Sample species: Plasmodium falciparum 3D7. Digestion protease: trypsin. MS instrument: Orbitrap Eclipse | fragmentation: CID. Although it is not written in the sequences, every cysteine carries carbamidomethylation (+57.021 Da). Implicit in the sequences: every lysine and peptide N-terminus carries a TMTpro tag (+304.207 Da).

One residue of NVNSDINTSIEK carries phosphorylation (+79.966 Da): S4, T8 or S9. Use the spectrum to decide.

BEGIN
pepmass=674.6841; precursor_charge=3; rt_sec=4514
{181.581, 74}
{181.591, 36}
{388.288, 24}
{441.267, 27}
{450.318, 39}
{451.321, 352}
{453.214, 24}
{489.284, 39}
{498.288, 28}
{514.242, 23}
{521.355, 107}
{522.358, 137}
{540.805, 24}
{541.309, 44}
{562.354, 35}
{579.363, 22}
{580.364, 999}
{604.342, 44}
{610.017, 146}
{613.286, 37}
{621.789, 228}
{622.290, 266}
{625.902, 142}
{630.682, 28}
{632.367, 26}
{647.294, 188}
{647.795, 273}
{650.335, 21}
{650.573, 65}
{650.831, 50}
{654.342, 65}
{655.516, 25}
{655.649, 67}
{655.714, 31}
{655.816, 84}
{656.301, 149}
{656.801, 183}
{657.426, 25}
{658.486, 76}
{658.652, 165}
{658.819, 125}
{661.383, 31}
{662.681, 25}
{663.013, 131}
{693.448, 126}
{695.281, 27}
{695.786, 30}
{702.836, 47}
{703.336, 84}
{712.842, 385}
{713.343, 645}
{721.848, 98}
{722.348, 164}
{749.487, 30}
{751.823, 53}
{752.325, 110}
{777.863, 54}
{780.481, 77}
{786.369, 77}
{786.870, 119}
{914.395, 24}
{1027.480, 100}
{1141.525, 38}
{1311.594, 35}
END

Localization to S4 is in line with y6^2+ at 498.288, b6 at 1027.480 and b7 at 1141.525; localization to T8 is not. Ion(s) y4 at 780.481, b6 at 1027.480 and b7 at 1141.525: match for S4, no match for S9. Site: S4. Peptide: NVNS[Phospho]DINTSIEK.

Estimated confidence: very high
Peak annotations: {"y1": 451.321, "y2": 580.364, "y3": 693.448, "y4": 780.481, "y5^2+": 441.267, "y6^2+": 498.288, "b3": 632.367, "b5": 914.395, "b6": 1027.480, "b7": 1141.525, "y2-H2O": 562.354, "y6-H2O^2+": 489.284, "b9-H2O": 1311.594}